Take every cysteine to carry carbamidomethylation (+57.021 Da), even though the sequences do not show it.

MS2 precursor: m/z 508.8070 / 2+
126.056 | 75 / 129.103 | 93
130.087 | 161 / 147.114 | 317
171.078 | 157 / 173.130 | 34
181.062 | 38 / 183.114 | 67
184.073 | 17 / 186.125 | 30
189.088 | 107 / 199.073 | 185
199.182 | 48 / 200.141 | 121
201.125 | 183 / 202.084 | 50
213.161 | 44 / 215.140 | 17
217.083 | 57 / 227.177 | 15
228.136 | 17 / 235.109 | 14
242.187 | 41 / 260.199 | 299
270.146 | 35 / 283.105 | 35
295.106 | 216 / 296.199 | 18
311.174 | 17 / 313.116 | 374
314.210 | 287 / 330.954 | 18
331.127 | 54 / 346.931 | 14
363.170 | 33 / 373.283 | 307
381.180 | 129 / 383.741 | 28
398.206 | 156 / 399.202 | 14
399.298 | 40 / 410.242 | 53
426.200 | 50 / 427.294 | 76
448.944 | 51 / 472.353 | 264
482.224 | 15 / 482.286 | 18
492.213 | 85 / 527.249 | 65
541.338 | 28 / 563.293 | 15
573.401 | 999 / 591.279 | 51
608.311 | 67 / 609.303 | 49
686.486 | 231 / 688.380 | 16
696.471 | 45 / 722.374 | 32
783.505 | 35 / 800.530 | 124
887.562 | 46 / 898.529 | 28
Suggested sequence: ESNITVLIK 99%
Modifications: none
Theoretical neutral mass: 1015.5914 Da
Intensity explained: 75%
Backbone bonds with an ion: 8 of 8
Taxon: Homo sapiens
Neutral mass: 1015.599 Da
Peak assignments: [(129.103, "y1-18"), (130.087, "y1-17"), (147.114, "y1"), (173.130, "int. TV-28"), (183.114, "int. TV-18"), (184.073, "int. SN-18"), (189.088, "a2"), (199.073, "b2-18"), (199.182, "int. LI-28"), (200.141, "int. NI-28"), (201.125, "int. TV"), (202.084, "int. SN"), (213.161, "int. VL"), (215.140, "int. IT"), (217.083, "b2"), (227.177, "int. LI"), (228.136, "int. NI"), (242.187, "y2-18"), (260.199, "y2"), (296.199, "int. ITV-18"), (313.116, "b3-18"), (314.210, "int. ITV"), (331.127, "b3"), (373.283, "y3"), (426.200, "b4-18"), (427.294, "int. ITVL"), (472.353, "y4"), (527.249, "b5-18"), (573.401, "y5"), (686.486, "y6"), (783.505, "y7-17"), (800.530, "y7"), (887.562, "y8")]

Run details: Organism of origin: Homo sapiens. Proteins were digested with trypsin. Fragmentation = HCD.